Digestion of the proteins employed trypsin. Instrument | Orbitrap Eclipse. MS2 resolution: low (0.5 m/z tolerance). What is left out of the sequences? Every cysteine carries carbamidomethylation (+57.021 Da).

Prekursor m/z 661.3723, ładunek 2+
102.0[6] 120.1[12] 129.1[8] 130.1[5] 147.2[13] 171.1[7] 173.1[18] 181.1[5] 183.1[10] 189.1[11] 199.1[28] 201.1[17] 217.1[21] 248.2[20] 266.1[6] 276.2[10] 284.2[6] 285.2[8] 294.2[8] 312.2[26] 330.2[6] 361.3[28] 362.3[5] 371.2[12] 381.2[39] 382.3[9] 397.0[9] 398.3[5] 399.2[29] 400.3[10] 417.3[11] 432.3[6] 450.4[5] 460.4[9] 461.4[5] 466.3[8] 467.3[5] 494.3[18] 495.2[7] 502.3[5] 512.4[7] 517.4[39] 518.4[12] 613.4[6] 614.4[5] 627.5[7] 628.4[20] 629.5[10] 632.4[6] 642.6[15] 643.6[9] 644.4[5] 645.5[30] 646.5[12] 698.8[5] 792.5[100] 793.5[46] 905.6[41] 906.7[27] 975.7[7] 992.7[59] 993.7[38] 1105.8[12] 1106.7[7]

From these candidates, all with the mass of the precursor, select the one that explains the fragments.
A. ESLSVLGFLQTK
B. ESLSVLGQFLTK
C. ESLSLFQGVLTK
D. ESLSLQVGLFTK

Answer: C

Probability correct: 0.99
Annotated peaks: {"y7": 792.5, "y9": 992.7, "y7 13C": 793.5, "y8": 905.6, "y5": 517.4, "y9 13C": 993.7, "y6": 645.5, "b4-18": 399.2, "y3": 361.3, "b2-18": 199.1, "y8 13C": 906.7, "b3-18": 312.2, "b2": 217.1, "y2": 248.2, "y6-17": 628.4, "y1": 147.2, "y10": 1105.8, "y6 13C": 646.5, "y5 13C": 518.4, "F immonium": 120.1, "b4": 417.3, "a2": 189.1, "y6-17 13C": 629.5, "b4-18 13C": 400.3, "y4": 460.4, "y7^2": 397.0, "y1-18": 129.1, "y6-18": 627.5, "b5-18": 512.4, "y10 13C": 1106.7, "y9-17": 975.7, "b3": 330.2, "a1": 102.0, "a5": 502.3, "y3 13C": 362.3}